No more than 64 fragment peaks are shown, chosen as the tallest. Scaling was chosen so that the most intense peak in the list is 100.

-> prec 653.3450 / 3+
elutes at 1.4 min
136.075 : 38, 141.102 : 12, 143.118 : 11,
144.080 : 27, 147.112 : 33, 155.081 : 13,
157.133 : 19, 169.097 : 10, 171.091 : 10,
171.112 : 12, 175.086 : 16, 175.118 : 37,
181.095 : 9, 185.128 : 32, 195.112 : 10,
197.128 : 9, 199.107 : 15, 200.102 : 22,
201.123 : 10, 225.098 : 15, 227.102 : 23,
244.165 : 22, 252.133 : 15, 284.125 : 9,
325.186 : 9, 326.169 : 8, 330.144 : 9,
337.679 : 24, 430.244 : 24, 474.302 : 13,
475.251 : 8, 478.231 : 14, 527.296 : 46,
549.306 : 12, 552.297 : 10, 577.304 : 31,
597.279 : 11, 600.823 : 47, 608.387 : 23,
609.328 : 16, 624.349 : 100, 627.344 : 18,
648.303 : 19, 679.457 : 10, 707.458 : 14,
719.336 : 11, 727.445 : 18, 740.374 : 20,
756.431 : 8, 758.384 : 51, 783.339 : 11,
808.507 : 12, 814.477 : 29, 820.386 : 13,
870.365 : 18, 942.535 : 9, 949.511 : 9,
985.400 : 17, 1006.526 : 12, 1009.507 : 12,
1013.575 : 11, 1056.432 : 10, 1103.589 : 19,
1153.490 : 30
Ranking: {"KAQTPTMPPGPEVPPPWK": "very high, 99%"}
Elemental formula: C91H140N22O24S; Precursor mass error: +0.0 ppm; Share of listed intensity explained: 39%; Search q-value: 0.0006; Observed mass: 1957.013 Da
Peak labels: 624.349 y(5) | 758.384 b(7) | 600.823 y(11)^2+ | 527.296 y(4) | 147.112 y(1) | 430.244 y(3) | 740.374 b(7)-H2O | 1103.589 y(10) | 627.344 b(6) | 609.328 b(6)-H2O | 252.133 internal PPG | 478.231 internal PPGPE | 1006.526 y(9) | 1009.507 b(10) | 552.297 y(10)^2+ | 284.125 internal GPE | 949.511 y(8) | 330.144 internal PTM | 326.169 internal PEV
Apparently also in the isolation window: LRLPQVTPADSGEYVC[Carbamidomethyl]R [z=3] - 175.118 y(1) | 597.279 y(4) | 608.387 b(5) | 707.458 b(6) | 783.339 y(6) | 808.507 b(7) | 985.400 y(8) | 1056.432 y(9) | 1153.490 y(10)

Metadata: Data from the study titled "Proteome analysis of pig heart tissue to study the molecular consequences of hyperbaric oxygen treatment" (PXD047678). Sample from Sus scrofa domesticus. Peptides were produced with trypsin as the protease. Data were collected with HCD fragmentation on Q Exactive.